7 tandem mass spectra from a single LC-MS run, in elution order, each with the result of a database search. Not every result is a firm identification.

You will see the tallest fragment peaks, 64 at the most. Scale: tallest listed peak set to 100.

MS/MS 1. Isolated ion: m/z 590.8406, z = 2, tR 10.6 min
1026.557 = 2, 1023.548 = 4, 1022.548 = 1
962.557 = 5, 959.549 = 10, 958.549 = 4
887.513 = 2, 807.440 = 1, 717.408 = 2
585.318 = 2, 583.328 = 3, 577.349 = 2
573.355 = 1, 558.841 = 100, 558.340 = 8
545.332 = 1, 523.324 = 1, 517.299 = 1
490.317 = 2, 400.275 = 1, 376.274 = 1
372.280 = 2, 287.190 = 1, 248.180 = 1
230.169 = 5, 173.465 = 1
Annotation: 376.274 -> y1 +K[TMT6plex], 490.317 -> y2 +N, 577.349 -> y3 +S, 287.190 -> b1 +[TMT6plex]-G, 400.275 -> b2 +L, 717.408 -> y5-CH4SO, 372.280 -> a2, 558.841 -> precursor-CH4SO++, 230.169 -> tag ion
Proposed sequence: [TMT6plex]-GLGM[Oxidation]SNK[TMT6plex] [fairly high, 90%]
Formula: C44[13C]8H91N11[15N]2O15S
Monoisotopic mass: 1179.6687 Da
Bonds covered: 5 of 6

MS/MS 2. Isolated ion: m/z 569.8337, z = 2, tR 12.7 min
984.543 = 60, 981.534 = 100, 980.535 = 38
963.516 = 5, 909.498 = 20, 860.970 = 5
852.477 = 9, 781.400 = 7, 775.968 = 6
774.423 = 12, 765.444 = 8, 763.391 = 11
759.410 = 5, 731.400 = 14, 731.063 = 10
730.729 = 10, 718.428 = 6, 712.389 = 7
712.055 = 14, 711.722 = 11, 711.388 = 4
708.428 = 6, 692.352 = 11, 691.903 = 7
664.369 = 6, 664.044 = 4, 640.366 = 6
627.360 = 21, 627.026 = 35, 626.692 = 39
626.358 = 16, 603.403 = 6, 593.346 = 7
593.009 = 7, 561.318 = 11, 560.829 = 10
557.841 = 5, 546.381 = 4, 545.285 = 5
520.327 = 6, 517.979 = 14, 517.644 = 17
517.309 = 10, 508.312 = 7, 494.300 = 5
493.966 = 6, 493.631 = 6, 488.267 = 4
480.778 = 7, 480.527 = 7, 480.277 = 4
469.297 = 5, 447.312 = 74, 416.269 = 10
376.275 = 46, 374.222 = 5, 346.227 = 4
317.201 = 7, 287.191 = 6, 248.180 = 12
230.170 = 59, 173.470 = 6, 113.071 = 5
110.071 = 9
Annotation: 376.275 -> y1 +K[TMT6plex], 447.312 -> y2 +A, 708.428 -> y5 +GGF, 765.444 -> y6 +G, 852.477 -> y7 +S, 287.191 -> b1 +[TMT6plex]-G, 374.222 -> b2 +S, 488.267 -> b4 +GG, 545.285 -> b5 +G, 692.352 -> b6 +F, 763.391 -> b7 +A, 346.227 -> a2, 560.829 -> precursor-H2O++, 561.318 -> precursor-NH3++, 230.170 -> tag ion
Proposed sequence: [TMT6plex]-GSGGGFAK[TMT6plex] [high, 99%]
Formula: C45[13C]8H85N11[15N]2O14
Monoisotopic mass: 1137.6548 Da
Bonds covered: 7 of 7

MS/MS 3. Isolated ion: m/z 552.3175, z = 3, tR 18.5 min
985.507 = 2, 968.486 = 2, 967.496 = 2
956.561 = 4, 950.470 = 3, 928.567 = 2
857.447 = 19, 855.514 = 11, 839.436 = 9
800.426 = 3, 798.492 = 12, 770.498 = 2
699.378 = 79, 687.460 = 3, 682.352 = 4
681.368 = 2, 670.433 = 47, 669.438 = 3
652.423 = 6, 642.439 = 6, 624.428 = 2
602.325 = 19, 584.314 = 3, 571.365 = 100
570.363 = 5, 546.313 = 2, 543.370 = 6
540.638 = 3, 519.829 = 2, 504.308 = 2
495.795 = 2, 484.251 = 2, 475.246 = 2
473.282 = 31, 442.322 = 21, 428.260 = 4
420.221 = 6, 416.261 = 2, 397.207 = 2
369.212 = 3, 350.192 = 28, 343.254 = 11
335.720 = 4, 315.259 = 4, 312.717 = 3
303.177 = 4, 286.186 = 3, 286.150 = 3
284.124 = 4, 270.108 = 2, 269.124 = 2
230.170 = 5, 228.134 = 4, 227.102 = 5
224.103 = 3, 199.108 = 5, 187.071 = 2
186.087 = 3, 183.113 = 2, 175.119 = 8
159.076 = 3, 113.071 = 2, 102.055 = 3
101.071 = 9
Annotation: 175.119 -> y1 +R, 303.177 -> y2 +Q, 416.261 -> y3 +I, 473.282 -> y4 +G, 602.325 -> y5 +E, 699.378 -> y6 +P, 350.192 -> y6++, 800.426 -> y7 +T, 857.447 -> y8 +G, 985.507 -> y9 +Q, 343.254 -> b1 +[TMT6plex]-I, 442.322 -> b2 +V, 571.365 -> b3 +E, 670.433 -> b4 +V, 798.492 -> b5 +Q, 855.514 -> b6 +G, 956.561 -> b7 +T, 286.150 -> y2-NH3, 584.314 -> y5-H2O, 681.368 -> y6-H2O, 682.352 -> y6-NH3, 839.436 -> y8-H2O, 420.221 -> y8-H2O++, 967.496 -> y9-H2O, 968.486 -> y9-NH3, 484.251 -> y9-H2O++, 652.423 -> b4-H2O, 315.259 -> a1, 543.370 -> a3, 642.439 -> a4, 770.498 -> a5, 928.567 -> a7, 546.313 -> precursor-H2O+++, 159.076 -> internal-GT, 186.087 -> internal-QG, 187.071 -> internal-EG, 199.108 -> internal-TP, 227.102 -> internal-PE, 228.134 -> internal-VQ, 284.124 -> internal-PEG, 397.207 -> internal-PEGI, 101.071 -> immonium Q, 102.055 -> immonium E, 230.170 -> tag ion
Proposed sequence: [TMT6plex]-IVEVQGTPEGIQR [fairly high, 90%]
Formula: C69[13C]4H124N19[15N]O23
Monoisotopic mass: 1653.9253 Da
Bonds covered: 12 of 12

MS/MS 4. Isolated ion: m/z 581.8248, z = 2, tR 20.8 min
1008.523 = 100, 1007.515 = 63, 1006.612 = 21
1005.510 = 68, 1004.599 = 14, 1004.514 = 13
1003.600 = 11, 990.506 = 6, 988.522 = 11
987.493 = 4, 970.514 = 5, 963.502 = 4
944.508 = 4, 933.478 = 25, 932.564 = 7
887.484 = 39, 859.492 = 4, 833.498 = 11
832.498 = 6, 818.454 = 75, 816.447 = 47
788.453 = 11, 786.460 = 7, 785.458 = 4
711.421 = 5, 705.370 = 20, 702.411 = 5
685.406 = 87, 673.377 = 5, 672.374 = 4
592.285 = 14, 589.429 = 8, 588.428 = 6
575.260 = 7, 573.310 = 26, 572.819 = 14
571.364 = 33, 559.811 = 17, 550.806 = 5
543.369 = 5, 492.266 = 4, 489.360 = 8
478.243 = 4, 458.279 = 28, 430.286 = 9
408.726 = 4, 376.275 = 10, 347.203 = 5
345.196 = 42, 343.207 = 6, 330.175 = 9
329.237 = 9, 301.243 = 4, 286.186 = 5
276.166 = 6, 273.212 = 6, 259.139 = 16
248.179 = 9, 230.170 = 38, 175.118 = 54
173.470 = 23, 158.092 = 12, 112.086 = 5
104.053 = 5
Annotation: 175.118 -> y1 +R, 276.166 -> y2 +T, 347.203 -> y3 +A, 478.243 -> y4 +M, 592.285 -> y5 +N, 705.370 -> y6 +I, 818.454 -> y7 +L, 345.196 -> b1 +[TMT6plex]-D, 458.279 -> b2 +L, 571.364 -> b3 +I, 685.406 -> b4 +N, 816.447 -> b5 +M, 887.484 -> b6 +A, 988.522 -> b7 +T, 158.092 -> y1-NH3, 259.139 -> y2-NH3, 330.175 -> y3-NH3, 575.260 -> y5-NH3, 970.514 -> b7-H2O, 430.286 -> a2, 543.369 -> a3, 788.453 -> a5, 859.492 -> a6, 572.819 -> precursor-H2O++, 573.310 -> precursor-NH3++, 104.053 -> immonium M, 112.086 -> immonium R-NH3, 230.170 -> tag ion
Proposed sequence: [TMT6plex]-DLINMATR [high, 99%]
Formula: C46[13C]4H88N13[15N]O15S
Monoisotopic mass: 1161.6379 Da
Bonds covered: 7 of 7

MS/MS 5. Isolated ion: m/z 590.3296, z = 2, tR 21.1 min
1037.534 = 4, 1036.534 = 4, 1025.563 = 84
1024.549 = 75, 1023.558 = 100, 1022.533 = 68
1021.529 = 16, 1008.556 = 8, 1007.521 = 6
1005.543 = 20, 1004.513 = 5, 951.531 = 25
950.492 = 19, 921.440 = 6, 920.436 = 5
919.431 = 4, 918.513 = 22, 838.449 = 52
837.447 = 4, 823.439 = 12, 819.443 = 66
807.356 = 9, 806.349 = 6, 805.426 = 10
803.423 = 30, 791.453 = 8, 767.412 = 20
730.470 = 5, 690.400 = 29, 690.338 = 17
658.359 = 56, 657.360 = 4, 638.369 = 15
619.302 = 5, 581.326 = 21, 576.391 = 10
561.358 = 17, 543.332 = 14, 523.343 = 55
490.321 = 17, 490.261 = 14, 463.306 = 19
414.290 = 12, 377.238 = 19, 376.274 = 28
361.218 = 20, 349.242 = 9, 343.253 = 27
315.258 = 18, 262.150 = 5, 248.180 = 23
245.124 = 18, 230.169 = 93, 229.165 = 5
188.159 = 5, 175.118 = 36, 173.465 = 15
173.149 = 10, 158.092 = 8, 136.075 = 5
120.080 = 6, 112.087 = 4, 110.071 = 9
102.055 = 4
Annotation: 175.118 -> y1 +R, 262.150 -> y2 +S, 361.218 -> y3 +V, 490.261 -> y4 +E, 619.302 -> y5 +E, 690.338 -> y6 +A, 803.423 -> y7 +L, 377.238 -> b1 +[TMT6plex]-F, 490.321 -> b2 +L, 561.358 -> b3 +A, 690.400 -> b4 +E, 819.443 -> b5 +E, 918.513 -> b6 +V, 1005.543 -> b7 +S, 158.092 -> y1-NH3, 245.124 -> y2-NH3, 349.242 -> a1, 791.453 -> a5, 581.326 -> precursor-H2O++, 102.055 -> immonium E, 112.087 -> immonium R-NH3, 120.080 -> immonium F, 230.169 -> tag ion
Proposed sequence: [TMT6plex]-FLAEEVSR [high, 99%]
Formula: C50[13C]4H87N12[15N]O16
Monoisotopic mass: 1178.6498 Da
Bonds covered: 7 of 7

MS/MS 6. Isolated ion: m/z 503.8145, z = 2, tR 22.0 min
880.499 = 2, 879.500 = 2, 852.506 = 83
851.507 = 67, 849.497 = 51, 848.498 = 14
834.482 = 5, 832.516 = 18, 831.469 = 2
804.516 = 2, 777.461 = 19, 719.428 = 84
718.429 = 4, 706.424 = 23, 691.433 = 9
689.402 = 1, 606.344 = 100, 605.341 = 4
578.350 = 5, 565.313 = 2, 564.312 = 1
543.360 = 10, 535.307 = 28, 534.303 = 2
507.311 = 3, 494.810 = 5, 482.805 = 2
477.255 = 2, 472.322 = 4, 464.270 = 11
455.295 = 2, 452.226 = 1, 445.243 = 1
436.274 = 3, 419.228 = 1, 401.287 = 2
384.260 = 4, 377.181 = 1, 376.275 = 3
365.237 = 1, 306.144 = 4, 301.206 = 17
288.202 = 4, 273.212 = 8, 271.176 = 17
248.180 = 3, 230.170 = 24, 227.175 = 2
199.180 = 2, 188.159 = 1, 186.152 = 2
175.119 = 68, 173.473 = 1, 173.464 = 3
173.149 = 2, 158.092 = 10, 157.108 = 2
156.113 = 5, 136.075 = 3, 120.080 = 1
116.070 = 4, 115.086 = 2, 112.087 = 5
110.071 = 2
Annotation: 175.119 -> y1 +R, 288.202 -> y2 +L, 401.287 -> y3 +L, 472.322 -> y4 +A, 543.360 -> y5 +A, 706.424 -> y6 +Y, 301.206 -> b1 +[TMT6plex]-A, 464.270 -> b2 +Y, 535.307 -> b3 +A, 606.344 -> b4 +A, 719.428 -> b5 +L, 832.516 -> b6 +L, 157.108 -> y1-H2O, 158.092 -> y1-NH3, 271.176 -> y2-NH3, 384.260 -> y3-NH3, 455.295 -> y4-NH3, 689.402 -> y6-NH3, 273.212 -> a1, 436.274 -> a2, 507.311 -> a3, 578.350 -> a4, 691.433 -> a5, 804.516 -> a6, 494.810 -> precursor-H2O++, 199.180 -> internal-LL-CO, 227.175 -> internal-LL, 306.144 -> internal-YAA, 419.228 -> internal-YAAL, 112.087 -> immonium R-NH3, 136.075 -> immonium Y, 230.170 -> tag ion
Proposed sequence: [TMT6plex]-AYAALLR [low, 60%]; or [TMT6plex]-AYAAILR [very low, 35%]
The sequence fits with Ile and with Leu.

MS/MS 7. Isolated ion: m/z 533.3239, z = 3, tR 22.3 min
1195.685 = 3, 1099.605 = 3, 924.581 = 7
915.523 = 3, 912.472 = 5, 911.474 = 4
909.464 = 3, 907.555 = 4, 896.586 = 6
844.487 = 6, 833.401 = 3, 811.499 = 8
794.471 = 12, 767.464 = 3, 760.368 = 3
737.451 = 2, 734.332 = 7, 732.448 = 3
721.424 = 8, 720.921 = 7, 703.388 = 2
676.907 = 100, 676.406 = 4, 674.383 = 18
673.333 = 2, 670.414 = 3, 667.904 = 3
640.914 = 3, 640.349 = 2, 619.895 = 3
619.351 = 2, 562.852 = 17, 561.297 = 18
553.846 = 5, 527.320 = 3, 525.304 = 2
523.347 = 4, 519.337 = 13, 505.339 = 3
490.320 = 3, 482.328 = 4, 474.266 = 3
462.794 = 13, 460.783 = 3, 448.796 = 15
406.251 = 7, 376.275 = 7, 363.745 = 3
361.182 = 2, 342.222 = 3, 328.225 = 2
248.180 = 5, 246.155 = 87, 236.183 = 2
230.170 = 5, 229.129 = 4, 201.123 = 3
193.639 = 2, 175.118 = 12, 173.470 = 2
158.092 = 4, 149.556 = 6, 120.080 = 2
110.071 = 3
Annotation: 175.118 -> y1 +R, 246.155 -> y2 +A, 361.182 -> y3 +D, 474.266 -> y4 +L, 561.297 -> y5 +S, 674.383 -> y6 +L, 844.487 -> y8 +GI, 915.523 -> y9 +A, 1099.605 -> y11 +PS, 193.639 -> b1++ +[TMT6plex]-R, 342.222 -> b4++ +LPS, 811.499 -> b6 +AG, 406.251 -> b6++, 924.581 -> b7 +I, 462.794 -> b7++, 519.337 -> b8++ +L, 562.852 -> b9++ +S, 676.907 -> b11++ +LD, 158.092 -> y1-NH3, 229.129 -> y2-NH3, 482.328 -> b2-NH3, 737.451 -> b5-NH3, 794.471 -> b6-NH3, 907.555 -> b7-NH3, 553.846 -> b9-H2O++, 667.904 -> b11-H2O++, 896.586 -> a7, 527.320 -> precursor-H2O+++, 201.123 -> internal-LS, 230.170 -> tag ion
Proposed sequence: [TMT6plex]-RLPSAGILSLDAR [high, 99%]
Formula: C67[13C]4H125N20[15N]O20
Monoisotopic mass: 1596.9514 Da
Bonds covered: 11 of 12

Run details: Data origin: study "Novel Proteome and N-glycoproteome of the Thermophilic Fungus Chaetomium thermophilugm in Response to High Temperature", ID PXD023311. The sample is from Thermochaetoides thermophila. Sample conditions: strain: CGMCC 3.17990; material: mycelium; medium: CCM medium; time: 3 days growth; temperature: 30, 50 and 55 °C mixed in one TMT set; fraction: 14. enzyme=trypsin. Acquisition details: instrument Q Exactive Plus, fragmentation HCD.